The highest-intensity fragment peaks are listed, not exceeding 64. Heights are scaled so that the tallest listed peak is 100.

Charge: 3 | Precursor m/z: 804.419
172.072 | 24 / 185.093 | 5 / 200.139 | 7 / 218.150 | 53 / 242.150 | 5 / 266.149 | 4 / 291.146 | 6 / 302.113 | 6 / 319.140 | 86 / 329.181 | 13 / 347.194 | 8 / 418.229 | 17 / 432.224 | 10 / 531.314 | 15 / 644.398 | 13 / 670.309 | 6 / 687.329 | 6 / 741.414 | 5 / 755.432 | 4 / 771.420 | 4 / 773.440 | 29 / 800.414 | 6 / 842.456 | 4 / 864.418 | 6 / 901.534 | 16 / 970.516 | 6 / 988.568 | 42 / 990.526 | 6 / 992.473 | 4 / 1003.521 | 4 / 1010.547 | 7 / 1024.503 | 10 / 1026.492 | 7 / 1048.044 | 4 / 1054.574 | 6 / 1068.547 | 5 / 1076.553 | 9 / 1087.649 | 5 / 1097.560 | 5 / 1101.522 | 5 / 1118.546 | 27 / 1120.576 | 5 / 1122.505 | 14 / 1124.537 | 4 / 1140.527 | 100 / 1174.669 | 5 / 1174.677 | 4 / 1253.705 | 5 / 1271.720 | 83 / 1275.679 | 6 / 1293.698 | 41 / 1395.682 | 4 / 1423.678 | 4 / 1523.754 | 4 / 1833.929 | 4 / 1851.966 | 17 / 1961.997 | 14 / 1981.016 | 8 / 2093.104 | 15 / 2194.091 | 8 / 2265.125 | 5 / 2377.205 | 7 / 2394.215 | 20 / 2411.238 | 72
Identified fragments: 218.150 is y2 +AK, 347.194 is y3 +E, 418.229 is y4 +A, 531.314 is y5 +L, 644.398 is y6 +I, 773.440 is y7 +E, 901.534 is y8 +K, 988.568 is y9 +S, 1174.669 is y11 +SV, 1271.720 is y12 +P, 1523.754 is y14 +DD(+21.98), 1851.966 is y17 +SLK, 2093.104 is y19 +IQ, 172.072 is b2 +NG, 319.140 is b3 +F, 432.224 is b4 +I, 1003.521 is b9, 1140.527 is b10 +D(+21.98), 1423.678 is b13 +PSV, 2194.091 is b20, 1097.560 is b20 2+, 2265.125 is b21 +A, 200.139 is y2-H2O, 329.181 is y3-H2O, 755.432 is y7-H2O, 1253.705 is y12-H2O, 302.113 is b3-NH3, 291.146 is a3, 1395.682 is a13, 2411.238 is precursor, 185.093 is internal-PS, 242.150 is internal-IQ
Putative peptide: NGFIQSLKDDPSVSKEILAEAK and a sodium ion in place of a proton (+21.982 Da), position not fixed by the fragments 90%
Measured neutral mass: 2410.235 Da

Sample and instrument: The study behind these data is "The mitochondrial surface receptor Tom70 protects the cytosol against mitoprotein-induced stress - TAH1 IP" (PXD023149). Organism of origin: Saccharomyces cerevisiae. Experimental condition: material: cell lysate; extract: GFP-Trap immunoprecipitate. Proteolysis: trypsin. For these measurements the instrument was Q Exactive HF. Fragments with a clear isotope pattern were recalculated as singly charged ions.